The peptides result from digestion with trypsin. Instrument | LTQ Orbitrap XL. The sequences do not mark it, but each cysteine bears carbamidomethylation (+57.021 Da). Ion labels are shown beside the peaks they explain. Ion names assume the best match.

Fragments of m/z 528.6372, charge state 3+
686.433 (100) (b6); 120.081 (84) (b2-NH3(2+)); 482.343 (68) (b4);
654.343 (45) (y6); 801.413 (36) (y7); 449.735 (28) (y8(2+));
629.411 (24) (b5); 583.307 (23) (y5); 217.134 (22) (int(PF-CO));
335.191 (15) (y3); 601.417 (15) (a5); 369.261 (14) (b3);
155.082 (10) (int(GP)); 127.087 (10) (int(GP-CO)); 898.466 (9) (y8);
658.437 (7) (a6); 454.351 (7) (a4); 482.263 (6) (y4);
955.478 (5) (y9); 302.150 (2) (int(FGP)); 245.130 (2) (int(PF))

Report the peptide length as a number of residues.
It has 14 residues.

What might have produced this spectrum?
RVILFGPFATFSTK
ID confidence: secure
Other possibilities: none

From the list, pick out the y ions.
y3, y4, y5, y6, y7, y8 and y9.

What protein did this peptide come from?
Probable malate:quinone oxidoreductase 2 (mqo2, Q88NF9), residues 316 to 329.